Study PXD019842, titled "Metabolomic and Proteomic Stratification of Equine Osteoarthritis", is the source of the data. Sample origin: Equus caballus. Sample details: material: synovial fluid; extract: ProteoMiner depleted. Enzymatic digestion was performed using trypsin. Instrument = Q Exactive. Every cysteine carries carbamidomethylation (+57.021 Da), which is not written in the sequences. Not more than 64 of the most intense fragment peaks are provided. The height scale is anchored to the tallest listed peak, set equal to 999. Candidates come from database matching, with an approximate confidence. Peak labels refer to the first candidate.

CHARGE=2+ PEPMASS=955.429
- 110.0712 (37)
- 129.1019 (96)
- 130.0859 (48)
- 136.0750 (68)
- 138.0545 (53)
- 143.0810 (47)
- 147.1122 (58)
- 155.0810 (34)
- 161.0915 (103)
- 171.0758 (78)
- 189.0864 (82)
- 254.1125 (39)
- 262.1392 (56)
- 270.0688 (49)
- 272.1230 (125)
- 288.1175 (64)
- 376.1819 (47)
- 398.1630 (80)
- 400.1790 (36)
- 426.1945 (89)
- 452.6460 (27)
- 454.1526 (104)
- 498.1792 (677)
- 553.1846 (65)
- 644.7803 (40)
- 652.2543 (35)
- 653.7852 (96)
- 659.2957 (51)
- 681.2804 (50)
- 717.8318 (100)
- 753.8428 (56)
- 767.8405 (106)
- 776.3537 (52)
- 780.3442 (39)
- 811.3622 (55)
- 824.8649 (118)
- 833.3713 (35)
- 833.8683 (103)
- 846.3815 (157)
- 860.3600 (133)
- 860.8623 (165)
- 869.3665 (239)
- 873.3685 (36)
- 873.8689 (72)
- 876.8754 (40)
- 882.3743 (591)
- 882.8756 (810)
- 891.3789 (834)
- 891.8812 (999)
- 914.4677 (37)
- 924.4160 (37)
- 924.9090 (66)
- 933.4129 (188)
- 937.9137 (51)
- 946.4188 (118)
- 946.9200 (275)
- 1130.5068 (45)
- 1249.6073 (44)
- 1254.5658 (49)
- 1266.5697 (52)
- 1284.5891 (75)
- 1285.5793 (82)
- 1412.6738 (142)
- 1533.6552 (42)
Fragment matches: 147.11 y1 +K, 262.14 y2 +D, 376.18 y3 +N, 659.30 y6 +GPE, 914.47 y8 +RV, 1249.61 y11 +STF, 1412.67 y12 +Y, 189.09 b2 +TS, 498.18 b5 +TAD[Cation:Na], 767.84 b14^2, 824.86 b15^2 +N, 882.37 b16^2 +D, 129.10 y1-H2O, 130.09 y1-NH3, 171.08 b2-H2O, 272.12 b3-H2O, 873.37 b16-H2O^2, 873.87 b16-NH3^2, 161.09 a2, 946.42 prec-H2O^2, 946.92 prec-NH3^2, 398.16 int GPEN, 136.08 Imm-Y, 882.88 b16^2 iso1
Ranked matches:
- TSTADYSTFRVGPENDK with a sodium ion in place of a proton (+21.982 Da); the site is not settled 0.90
Source protein: Fibrinogen gamma chain (FGG, F6W2Y1)
Neutral mass: 1908.843 Da